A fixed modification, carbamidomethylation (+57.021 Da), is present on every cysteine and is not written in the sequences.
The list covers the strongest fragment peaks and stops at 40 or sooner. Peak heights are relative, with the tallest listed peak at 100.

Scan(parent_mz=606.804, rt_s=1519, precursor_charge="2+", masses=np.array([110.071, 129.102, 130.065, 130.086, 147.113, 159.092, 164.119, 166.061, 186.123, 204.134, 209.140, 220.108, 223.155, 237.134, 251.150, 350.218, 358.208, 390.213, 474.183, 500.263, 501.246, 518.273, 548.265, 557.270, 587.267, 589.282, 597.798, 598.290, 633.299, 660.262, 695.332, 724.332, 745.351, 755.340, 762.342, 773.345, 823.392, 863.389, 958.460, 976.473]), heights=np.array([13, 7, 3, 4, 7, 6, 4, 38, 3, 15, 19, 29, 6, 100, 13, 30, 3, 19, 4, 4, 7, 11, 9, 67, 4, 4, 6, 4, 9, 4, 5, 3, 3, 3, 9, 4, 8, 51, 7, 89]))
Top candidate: VHLTEDQWGK, very high, 99%
Elemental formula: C54H81N15O17; Calculated monoisotopic mass: 1211.5935 Da; Share of listed intensity explained: 84%; Residues the ladder does not order: none
Fragment assignments: 110.071 Imm-H; 129.102 y1-H2O; 130.086 y1-NH3; 147.113 y1; 159.092 Imm-W; 186.123 y2-H2O; 204.134 y2; 209.140 a2; 223.155 internal-HL-CO; 237.134 b2; 251.150 internal-HL; 350.218 b3; 390.213 y3; 474.183 internal-TEDQ; 500.263 y4-H2O; 501.246 y4-NH3; 518.273 y4; 548.265 y9-H2O++; 557.270 y9++; 597.798 parent-H2O++; 598.290 parent-NH3++; 633.299 y5; 695.332 b6; 762.342 y6; 823.392 b7; 863.389 y7; 958.460 y8-H2O; 976.473 y8

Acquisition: Recorded for this sample: run type: standard. Fragmentation by HCD. These are synthetic peptides, not a digest.